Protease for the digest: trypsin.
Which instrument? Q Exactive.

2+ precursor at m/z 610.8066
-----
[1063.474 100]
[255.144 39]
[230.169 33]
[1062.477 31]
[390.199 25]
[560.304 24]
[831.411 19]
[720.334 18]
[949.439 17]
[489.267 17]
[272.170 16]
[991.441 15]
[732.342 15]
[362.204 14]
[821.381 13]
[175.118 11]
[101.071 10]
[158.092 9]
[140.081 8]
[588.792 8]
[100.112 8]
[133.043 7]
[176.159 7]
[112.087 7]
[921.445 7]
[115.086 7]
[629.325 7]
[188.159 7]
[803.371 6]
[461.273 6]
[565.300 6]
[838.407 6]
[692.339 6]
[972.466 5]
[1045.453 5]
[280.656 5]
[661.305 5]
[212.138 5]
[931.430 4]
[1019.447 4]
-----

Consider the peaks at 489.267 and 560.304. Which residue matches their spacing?
The match is alanine (A): gap 71.037, residue mass 71.037.

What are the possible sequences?
[TMT6plex]-C[Carbamidomethyl]VAC[Carbamidomethyl]TQPR - almost certain, 99%

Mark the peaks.
101.071 is Q immonium | 112.087 is R-NH3 immonium | 133.043 is C(cam) immonium | 158.092 is y1-NH3+ | 175.118 is y1+ | 230.169 is intact tag | 255.144 is y2-NH3+ | 272.170 is y2+ | 362.204 is a1+ | 390.199 is b1+ | 461.273 is a2+ | 489.267 is b2+ | 560.304 is b3+ | 661.305 is y5+ | 692.339 is a4+ | 720.334 is b4+ | 732.342 is y6+ | 803.371 is b5-H2O+ | 821.381 is b5+ | 831.411 is y7+ | 921.445 is a6+ | 931.430 is b6-H2O+ | 949.439 is b6+

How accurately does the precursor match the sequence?
Since the calculated m/z is 610.8075, the error works out to -1.5 ppm.